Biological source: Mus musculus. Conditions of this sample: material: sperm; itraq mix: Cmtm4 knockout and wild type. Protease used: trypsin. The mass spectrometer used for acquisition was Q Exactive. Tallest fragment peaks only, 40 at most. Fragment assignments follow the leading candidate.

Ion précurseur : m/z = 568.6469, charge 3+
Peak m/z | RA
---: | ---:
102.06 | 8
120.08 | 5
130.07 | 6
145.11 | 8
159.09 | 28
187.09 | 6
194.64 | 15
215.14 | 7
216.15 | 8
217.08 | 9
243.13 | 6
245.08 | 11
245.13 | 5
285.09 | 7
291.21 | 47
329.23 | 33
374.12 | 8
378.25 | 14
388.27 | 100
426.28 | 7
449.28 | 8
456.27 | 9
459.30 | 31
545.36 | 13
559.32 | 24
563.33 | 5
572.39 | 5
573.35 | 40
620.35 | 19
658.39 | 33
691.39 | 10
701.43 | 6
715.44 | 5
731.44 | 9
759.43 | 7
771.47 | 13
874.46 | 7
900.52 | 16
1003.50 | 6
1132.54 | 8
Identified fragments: {"102.06": "immonium E", "120.08": "immonium F", "145.11": "whole tag", "159.09": "immonium W", "194.64": "y2++", "215.14": "EI-CO internal", "216.15": "b1", "217.08": "N(+0.98)E-CO internal", "243.13": "EI internal", "245.08": "N(+0.98)E internal", "245.13": "PF internal", "291.21": "y1", "329.23": "b2", "374.12": "N(+0.98)EE internal", "388.27": "y2", "426.28": "b3", "459.30": "y3", "545.36": "a4", "572.39": "y4", "573.35": "b4", "701.43": "y5", "731.44": "a5", "759.43": "b5", "874.46": "b6", "1003.50": "b7", "1132.54": "b8"}
Likeliest peptide: (+144.10)-ALPFWN(+0.98)EEIAPK(+144.10) (confidence 99%)
Modified residues: an iTRAQ 4-plex tag on the N-terminus, deamidation on N6 and an iTRAQ 4-plex tag on K12
Chemical formula: C76[13C]6H122N16[15N]2O21
Theoretical neutral mass: 1702.9174 Da
Precursor mass error: +0.9 ppm
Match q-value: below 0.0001
Source protein: Phosphoglycerate mutase 2 (Pgam2, O70250)
Residues: 163-174
Neutral mass: 1702.919 Da
Order not shown by the fragments: none